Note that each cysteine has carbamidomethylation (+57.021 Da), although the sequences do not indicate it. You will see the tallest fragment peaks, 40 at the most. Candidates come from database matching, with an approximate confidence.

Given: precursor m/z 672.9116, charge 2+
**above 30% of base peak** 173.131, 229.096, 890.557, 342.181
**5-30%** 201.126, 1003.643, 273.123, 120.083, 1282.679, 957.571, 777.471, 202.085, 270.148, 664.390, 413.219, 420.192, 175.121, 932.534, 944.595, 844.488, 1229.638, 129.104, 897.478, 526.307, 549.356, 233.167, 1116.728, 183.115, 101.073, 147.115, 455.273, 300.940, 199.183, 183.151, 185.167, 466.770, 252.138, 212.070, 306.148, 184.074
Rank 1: NNLILLDVFKR (99%)
Formula: C62H105N17O16 | Bond coverage: 7 of 10 | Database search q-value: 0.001 | From protein: ATP-dependent helicase/nuclease subunit A (addA, A0AAW9JRN0) | Location: 607-617 | Observed mass: 1343.809 Da
Annotated peaks: 120.08 (F immonium), 175.12 (y1), 212.07 (b2-NH3), 229.10 (b2), 342.18 (b3), 549.36 (y4), 664.39 (y5), 777.47 (y6), 890.56 (y7), 1003.64 (y8), 1116.73 (y9)

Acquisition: Recorded for this sample: material: bacterial cells; medium: meat simulation medium; time: exponential growth phase. Protein cleavage by trypsin. Run on Q Exactive HF-X, fragmented with HCD.